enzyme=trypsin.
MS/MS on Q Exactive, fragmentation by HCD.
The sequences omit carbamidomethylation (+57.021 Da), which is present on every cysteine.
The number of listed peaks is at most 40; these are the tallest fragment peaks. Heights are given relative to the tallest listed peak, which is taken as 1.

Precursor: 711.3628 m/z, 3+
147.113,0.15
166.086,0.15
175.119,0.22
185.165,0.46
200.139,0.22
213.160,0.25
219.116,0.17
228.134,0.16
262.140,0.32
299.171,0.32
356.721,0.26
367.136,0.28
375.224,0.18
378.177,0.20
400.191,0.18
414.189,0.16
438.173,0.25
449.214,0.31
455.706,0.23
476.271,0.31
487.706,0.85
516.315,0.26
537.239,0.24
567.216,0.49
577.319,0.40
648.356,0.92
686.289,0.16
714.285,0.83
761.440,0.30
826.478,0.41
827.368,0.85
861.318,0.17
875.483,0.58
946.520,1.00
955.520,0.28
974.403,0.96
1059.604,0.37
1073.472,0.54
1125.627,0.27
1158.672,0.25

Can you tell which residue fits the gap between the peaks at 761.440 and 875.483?
The difference is 114.043, which corresponds to asparagine (N), residue mass 114.043.

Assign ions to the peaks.
946.520 → y(9)
974.403 → b(8)
648.356 → y(6)
487.706 → b(8)^2+
827.368 → b(7)
714.285 → b(6)
875.483 → y(8)
1073.472 → b(9)
567.216 → b(5)
185.165 → int VL-CO
577.319 → y(5)
1059.604 → y(10)
262.140 → y(2)
299.171 → int LAN
476.271 → y(4)
761.440 → y(7)
367.136 → b(3)
438.173 → b(4)
1158.672 → y(11)
213.160 → int VL
537.239 → b(9)^2+
200.139 → int NI-CO
375.224 → y(3)
228.134 → int NI
414.189 → b(7)^2+
686.289 → a(6)
147.113 → y(1)

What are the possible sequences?
DNHAEFIM[+15.9949]VLANIATTLDK, firm

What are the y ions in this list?
y1, y2, y3, y4, y5, y6, y7, y8, y9, y10 and y11.

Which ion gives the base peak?
The annotation at m/z 946.520 is y(9), which stands for the last 9 residues (ANIATTLDK), charge 1+.

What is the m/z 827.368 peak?
The ion b(7) gives the peak at m/z 827.368; it corresponds to the first 7 residues (DNHAEFI), charge 1+.

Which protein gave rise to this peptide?
Adenylosuccinate lyase (purB, O27580, Methanothermobacter thermautotrophicus), residues 229 to 247.